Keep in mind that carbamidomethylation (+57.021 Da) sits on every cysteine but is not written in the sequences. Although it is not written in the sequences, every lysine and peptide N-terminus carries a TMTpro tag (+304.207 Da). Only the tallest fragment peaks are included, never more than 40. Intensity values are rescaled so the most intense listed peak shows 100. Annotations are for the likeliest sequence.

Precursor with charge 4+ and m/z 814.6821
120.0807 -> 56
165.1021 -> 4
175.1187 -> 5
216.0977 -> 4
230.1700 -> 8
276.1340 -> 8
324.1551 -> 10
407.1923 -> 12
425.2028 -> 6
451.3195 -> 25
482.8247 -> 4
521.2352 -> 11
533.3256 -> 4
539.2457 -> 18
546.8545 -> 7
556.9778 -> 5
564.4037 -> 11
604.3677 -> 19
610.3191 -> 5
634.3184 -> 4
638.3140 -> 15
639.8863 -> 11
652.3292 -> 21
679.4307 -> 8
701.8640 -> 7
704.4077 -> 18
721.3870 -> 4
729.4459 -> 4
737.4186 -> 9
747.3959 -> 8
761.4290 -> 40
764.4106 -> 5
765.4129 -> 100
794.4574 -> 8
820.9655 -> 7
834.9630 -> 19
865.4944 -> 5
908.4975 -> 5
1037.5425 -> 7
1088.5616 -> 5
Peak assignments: 120.0807 -> immonium F | 276.1340 -> int. FQ | 451.3195 -> y1 | 482.8247 -> b3++ | 546.8545 -> b4++ | 564.4037 -> y2 | 604.3677 -> b5++ | 639.8863 -> b6++ | 679.4307 -> y3 | 704.4077 -> b7++ | 761.4290 -> b8++ | 794.4574 -> y4 | 834.9630 -> b9++ | 865.4944 -> y5 | 908.4975 -> b10++ | 1037.5425 -> y7
Rank 1: KNLQDAENFFQFQGDADDLK
Probability: 99%
PTMs: only the fixed ones
Calculated mass: 3254.7029 Da
Matched intensity: 47%
Protein match: Spectrin beta chain, erythrocytic (SPTB, P11277)
Position in protein: 737-756
Protein's organism: Homo sapiens
Observed mass: 3254.699 Da
Residues whose order the peaks leave open: K1-L3, Q11-Q13, G14-D15

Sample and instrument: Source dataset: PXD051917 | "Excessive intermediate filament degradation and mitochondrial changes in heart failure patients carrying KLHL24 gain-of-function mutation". The analysed material came from Homo sapiens. The study asks how a gain-of-function mutation in the ubiquitin ligase adaptor KLHL24 causes heart failure. It compares patient-derived induced pluripotent stem cell cardiomyocytes carrying the mutation with gene-repaired isogenic controls by TMT proteomics, and patient left ventricle tissue with control tissue by label-free proteomics. Cleavage enzyme: trypsin. Recorded with HCD fragmentation (instrument: Orbitrap Exploris 480).